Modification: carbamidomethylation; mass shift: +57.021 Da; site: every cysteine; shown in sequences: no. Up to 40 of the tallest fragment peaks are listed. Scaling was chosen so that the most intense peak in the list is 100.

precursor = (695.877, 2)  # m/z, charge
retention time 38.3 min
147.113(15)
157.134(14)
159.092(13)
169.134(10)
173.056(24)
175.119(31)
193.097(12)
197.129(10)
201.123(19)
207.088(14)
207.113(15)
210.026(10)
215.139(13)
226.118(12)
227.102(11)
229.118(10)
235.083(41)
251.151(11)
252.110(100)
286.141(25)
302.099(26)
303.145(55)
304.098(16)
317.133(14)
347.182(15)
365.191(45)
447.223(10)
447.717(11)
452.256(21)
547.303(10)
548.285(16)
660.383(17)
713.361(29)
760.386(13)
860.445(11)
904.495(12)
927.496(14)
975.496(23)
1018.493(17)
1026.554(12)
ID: NHLVTLPEAIHF, high, 99%
Mods: none; Intensity explained: 54%; Bond coverage: 6 of 11; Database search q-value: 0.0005; Source protein: Protein flightless-1 homolog (FLII, Q13045); Location: 350-361; Order taken from the database: N1-H2, T5-L6, P7-E8, A9-I10, H11-F12
Matched peaks: y2 +HF (303.145), y6 (713.361), y8 +TL (927.496), y9 +V (1026.554), b2 +NH (252.110), b3 +L (365.191), b8 (904.495), b2-NH3 (235.083), b3-H2O (347.182), b5-H2O (547.303), b5-NH3 (548.285), b6-H2O (660.383), int(TL-H2O) (197.129), int(VT) (201.123), int(TL) (215.139), int(PE) (227.102), int(HL) (251.151)

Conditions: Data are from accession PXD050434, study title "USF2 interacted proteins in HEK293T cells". Species: Homo sapiens. The sample: strain: HEK293T; material: cells; genotype: overexpression of GFP-USF2; treatment: GFP-Trap pull-down (bait GFP-USF2); extract: GFP-Trap eluate. The protease used was trypsin. The instrument in this experiment was Orbitrap Exploris 240; ions were fragmented by HCD.